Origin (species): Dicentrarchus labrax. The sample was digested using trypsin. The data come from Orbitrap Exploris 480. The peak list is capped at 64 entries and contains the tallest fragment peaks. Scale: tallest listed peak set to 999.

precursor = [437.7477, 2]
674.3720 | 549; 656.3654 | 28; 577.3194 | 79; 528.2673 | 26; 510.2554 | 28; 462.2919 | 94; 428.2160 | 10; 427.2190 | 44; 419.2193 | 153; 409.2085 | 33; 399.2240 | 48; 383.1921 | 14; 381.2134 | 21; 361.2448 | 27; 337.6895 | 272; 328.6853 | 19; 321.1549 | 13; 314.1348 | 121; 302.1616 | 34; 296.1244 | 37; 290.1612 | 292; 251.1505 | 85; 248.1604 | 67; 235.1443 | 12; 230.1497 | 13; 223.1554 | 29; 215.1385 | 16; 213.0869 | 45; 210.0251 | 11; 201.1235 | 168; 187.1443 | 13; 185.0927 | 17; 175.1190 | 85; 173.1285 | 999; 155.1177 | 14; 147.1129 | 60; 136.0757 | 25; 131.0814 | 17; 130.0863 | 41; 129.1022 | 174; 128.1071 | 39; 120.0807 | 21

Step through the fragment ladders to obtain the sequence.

For precursor m/z 437.7477 and charge 2+: neutral mass 873.481 Da.

y ladder (C-terminus first), start = water + proton (19.018):
y1 147.1129: +128.0951 = K
y2 248.1604: +101.0475 = T
y3 361.2448: +113.0844 = L/I
y4 462.2919: +101.0471 = T
y5 577.3194: +115.0275 = D
y6 674.3720: +97.0526 = P
Step from the last y ion to MH+: 200.12 = maybe L/I + S, or T + V; order not shown

Putting the steps together: <200.12>PDTLTK. This is not a full sequence. L is written for L/I.

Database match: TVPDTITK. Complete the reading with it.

200.12: TV, 200.116 by calculation
Total: 873.481 Da calculated, 873.481 Da from the precursor.

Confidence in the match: 0.99
Peak assignments: 147.1129 y1+ +K, 248.1604 y2+ +T, 361.2448 y3+ +I, 462.2919 y4+ +T, 577.3194 y5+ +D, 674.3720 y6+ +P, 337.6895 y6++, 201.1235 b2+ +TV, 129.1022 y1-H2O+, 130.0863 y1-NH3+, 230.1497 y2-H2O+, 656.3654 y6-H2O+, 328.6853 y6-H2O++, 173.1285 a2+, 185.0927 internal-PD-CO, 187.1443 internal-TI-CO, 213.0869 internal-PD, 215.1385 internal-TI, 296.1244 internal-PDT-H2O, 314.1348 internal-PDT, 427.2190 internal-PDTI, 528.2673 internal-PDTIT